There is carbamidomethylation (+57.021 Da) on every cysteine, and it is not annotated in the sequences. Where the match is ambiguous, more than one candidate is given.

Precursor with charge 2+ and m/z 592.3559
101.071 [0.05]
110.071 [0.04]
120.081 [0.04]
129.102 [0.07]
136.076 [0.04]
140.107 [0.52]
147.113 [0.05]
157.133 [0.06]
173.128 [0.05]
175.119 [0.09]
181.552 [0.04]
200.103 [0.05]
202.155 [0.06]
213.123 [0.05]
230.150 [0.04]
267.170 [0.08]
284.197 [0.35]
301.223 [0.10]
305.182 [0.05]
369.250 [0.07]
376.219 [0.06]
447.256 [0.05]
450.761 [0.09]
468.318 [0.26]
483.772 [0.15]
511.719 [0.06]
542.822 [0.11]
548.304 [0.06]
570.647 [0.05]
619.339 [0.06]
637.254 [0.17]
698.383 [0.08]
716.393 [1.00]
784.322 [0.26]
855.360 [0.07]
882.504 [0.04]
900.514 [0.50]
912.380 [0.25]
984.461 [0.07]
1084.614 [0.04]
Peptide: VK(prop)K(prop)PATAAGTK, high, 90%
Chemical formula: C53H94N14O16
Monoisotopic mass: 1182.6972 Da
Mass error: +0.0 ppm
Bond coverage: 9 of 10
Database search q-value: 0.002
From protein: Histone H1.3 (H1-3, P16402)
Organism: Homo sapiens
Order not fixed by the main ion series: G9-T10
Assignments: 147.11 is y1+ +K, 305.18 is y3+ +GT, 376.22 is y4+ +A, 447.26 is y5+ +A, 548.30 is y6+ +T, 619.34 is y7+ +A, 716.39 is y8+ +P, 900.51 is y9+ +K(prop), 450.76 is y9++, 542.82 is y10++ +K(prop), 284.20 is b2+ +VK(prop), 468.32 is b3+ +K(prop), 129.10 is y1-H2O+, 230.15 is y2-H2O+, 698.38 is y8-H2O+, 882.50 is y9-H2O+, 267.17 is b2-NH3+, 200.10 is internal AAG, 369.25 is internal K(prop)K(prop)

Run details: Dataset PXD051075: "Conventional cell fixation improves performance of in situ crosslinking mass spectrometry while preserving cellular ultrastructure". Organisms in this study: Escherichia coli and Homo sapiens. Conditions of this sample: strain: A549; material: cells; treatment: 4% formaldehyde fixation; dose: 1 mM labeling reagent; time: 30 min labeling; medium: Ham's F-12K with 10% FBS. The protease used was trypsin. Acquisition details: instrument Orbitrap Eclipse, fragmentation HCD.